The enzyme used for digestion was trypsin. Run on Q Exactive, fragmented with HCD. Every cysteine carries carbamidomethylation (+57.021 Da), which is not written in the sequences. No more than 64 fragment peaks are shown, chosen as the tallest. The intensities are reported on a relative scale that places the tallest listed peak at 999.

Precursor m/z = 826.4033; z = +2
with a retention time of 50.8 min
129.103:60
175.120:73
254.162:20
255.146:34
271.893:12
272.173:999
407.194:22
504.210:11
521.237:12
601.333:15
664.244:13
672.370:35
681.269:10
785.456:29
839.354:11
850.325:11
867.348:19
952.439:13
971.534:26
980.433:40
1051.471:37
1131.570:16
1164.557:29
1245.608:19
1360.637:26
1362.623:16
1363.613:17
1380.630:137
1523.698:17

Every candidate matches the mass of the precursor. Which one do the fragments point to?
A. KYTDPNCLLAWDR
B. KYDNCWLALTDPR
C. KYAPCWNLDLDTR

The answer is B.

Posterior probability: 99%
Peak identities:
175.12,y1
254.16,y2-H2O
255.15,y2-NH3
272.17,y2
407.19,b3
504.21,b4-NH3
521.24,b4
601.33,y5
664.24,b5-NH3
672.37,y6
681.27,b5
785.46,y7
839.35,a6
850.33,b6-NH3
867.35,b6
952.44,a7
971.53,y8
980.43,b7
1051.47,b8
1131.57,y9
1164.56,b9
1245.61,y10
1360.64,y11
1362.62,b11-H2O
1363.61,b11-NH3
1380.63,b11
1523.70,y12